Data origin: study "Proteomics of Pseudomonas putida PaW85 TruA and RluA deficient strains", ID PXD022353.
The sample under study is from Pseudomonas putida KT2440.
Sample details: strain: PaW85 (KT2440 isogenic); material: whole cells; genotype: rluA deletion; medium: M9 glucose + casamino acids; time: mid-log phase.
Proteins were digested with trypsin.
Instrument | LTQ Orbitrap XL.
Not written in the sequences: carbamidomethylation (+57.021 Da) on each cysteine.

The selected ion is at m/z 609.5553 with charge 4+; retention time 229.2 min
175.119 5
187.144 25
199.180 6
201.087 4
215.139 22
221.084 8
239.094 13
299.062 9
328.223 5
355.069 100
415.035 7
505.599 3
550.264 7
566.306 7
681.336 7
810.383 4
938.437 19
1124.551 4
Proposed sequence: SRQGAAQAAEELVSVGAEDFMLR
Confidence: 90%
Also possible: nothing close
Theoretical neutral mass: 2434.1911 Da | Intensity explained: 21% | Cleavages seen: 7 of 22 | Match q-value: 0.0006 | Protein match: Glutamyl-tRNA reductase (hemA, Q88PW6) | Protein's organism: Pseudomonas putida | Observed mass: 2434.192 Da
Annotation:
175.119 y1
550.264 b11^2+
566.306 y4
681.336 y5
810.383 y6
938.437 y8
1124.551 y10